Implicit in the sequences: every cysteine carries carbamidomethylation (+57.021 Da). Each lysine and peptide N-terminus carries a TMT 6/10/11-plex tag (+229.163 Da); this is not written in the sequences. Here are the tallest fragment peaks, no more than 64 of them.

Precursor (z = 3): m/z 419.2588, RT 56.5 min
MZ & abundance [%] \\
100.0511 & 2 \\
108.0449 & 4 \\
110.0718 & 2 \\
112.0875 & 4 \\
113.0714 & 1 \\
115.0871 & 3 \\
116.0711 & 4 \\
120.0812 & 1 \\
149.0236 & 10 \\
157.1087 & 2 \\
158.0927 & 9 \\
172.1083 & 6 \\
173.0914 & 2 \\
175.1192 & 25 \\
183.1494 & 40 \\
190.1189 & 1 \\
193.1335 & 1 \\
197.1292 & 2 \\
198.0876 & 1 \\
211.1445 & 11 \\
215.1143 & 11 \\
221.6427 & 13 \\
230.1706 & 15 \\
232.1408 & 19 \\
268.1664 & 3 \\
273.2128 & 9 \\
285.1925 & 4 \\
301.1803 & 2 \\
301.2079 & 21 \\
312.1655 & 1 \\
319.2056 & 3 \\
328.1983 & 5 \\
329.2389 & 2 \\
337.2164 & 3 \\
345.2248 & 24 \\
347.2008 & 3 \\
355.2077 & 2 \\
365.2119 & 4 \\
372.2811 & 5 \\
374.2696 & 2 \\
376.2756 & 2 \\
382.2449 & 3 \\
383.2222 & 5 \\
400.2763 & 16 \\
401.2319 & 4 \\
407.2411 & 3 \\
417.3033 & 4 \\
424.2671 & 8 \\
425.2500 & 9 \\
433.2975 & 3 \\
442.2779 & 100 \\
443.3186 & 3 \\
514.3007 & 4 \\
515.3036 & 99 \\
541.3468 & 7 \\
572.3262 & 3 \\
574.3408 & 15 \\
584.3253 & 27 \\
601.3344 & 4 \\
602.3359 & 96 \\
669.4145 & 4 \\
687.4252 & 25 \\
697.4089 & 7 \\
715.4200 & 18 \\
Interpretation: AVDSLVPIGR
Probability: 0.99
PTMs: only the fixed ones; Explained intensity: 86%; Order not fixed by the main ion series: none
Labelled peaks: {"175.1192": "y1", "232.1408": "y2", "345.2248": "y3", "442.2779": "y4", "221.6427": "y4++", "541.3468": "y5", "301.2079": "b1", "400.2763": "b2", "515.3036": "b3", "602.3359": "b4", "715.4200": "b5", "157.1087": "y1-H2O", "158.0927": "y1-NH3", "215.1143": "y2-NH3", "328.1983": "y3-NH3", "424.2671": "y4-H2O", "425.2500": "y4-NH3", "319.2056": "y6-NH3++", "584.3253": "b4-H2O", "697.4089": "b5-H2O", "273.2128": "a1", "372.2811": "a2", "574.3408": "a4", "687.4252": "a5", "183.1494": "int PI-CO", "197.1292": "int VP", "211.1445": "int PI", "268.1664": "int PIG", "112.0875": "immonium R-NH3", "230.1706": "whole tag"}

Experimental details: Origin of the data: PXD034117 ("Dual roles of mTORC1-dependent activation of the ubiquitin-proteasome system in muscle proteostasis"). The sample is from Mus musculus. Sample details: material: skeletal muscle. Digestion was done with trypsin. Spectra were acquired on Q Exactive HF.